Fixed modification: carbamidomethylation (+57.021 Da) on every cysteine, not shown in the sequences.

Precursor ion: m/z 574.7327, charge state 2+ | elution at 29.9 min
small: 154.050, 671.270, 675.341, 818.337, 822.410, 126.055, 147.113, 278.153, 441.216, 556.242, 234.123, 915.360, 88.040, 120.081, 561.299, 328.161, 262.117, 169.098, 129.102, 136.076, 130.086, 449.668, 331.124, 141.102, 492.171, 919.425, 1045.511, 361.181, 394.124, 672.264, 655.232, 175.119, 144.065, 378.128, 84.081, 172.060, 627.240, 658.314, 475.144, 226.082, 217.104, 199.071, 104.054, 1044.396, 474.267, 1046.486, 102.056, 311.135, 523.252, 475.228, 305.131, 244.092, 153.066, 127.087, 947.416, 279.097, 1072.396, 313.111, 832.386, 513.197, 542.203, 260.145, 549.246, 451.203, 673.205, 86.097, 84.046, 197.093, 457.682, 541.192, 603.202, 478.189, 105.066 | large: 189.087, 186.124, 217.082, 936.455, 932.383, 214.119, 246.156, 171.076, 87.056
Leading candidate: SENFDDYMK
Certainty: 99%
Modifications: none
Precursor error: +1.4 ppm
Explained intensity: 52%
Backbone bonds with an ion: 7 of 8
Protein match: Fatty acid-binding protein, muscle (PSYICH_LOCUS9855, A0A9P0D148)
Protein positions: 16-24
Stretches of unproven order: S1-E2
Fragment matches: 84.05 (imm(E-H2O)) | 84.08 (imm(K-NH3)) | 87.06 (imm(N)) | 88.04 (imm(D)) | 102.06 (imm(E)) | 104.05 (imm(M)) | 120.08 (imm(F)) | 129.10 (y1-H2O) | 130.09 (y1-NH3) | 136.08 (imm(Y)) | 147.11 (y1) | 189.09 (a2) | 199.07 (b2-H2O) | 217.08 (b2) | 226.08 (int EN-H2O) | 234.12 (int NF-CO) | 244.09 (int EN) | 262.12 (int NF) | 278.15 (y2) | 279.10 (int DY) | 313.11 (b3-H2O) | 331.12 (b3) | 378.13 (int FDD) | 394.12 (int DDY) | 441.22 (y3) | 478.19 (b4) | 492.17 (int NFDD) | 541.19 (int FDDY) | 556.24 (y4) | 671.27 (y5) | 818.34 (y6) | 915.36 (y7-NH3) | 932.38 (y7) | 1044.40 (y8-NH3)
Further peaks fit a co-eluting peptide: NVNFNSLDAR (2+), giving 175.12 (y1) | 214.12 (b2) | 246.16 (y2) | 328.16 (b3) | 361.18 (y3) | 474.27 (y4) | 475.23 (b4) | 561.30 (y5) | 675.34 (y6) | 822.41 (y7) | 936.46 (y8)

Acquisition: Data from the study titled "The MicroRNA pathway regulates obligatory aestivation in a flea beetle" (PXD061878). Sample from Psylliodes chrysocephalus. Sample conditions: material: whole body, adult females (pool of 4). The protease used was trypsin. Mass spectrometer: Q Exactive. Fragmentation method: HCD.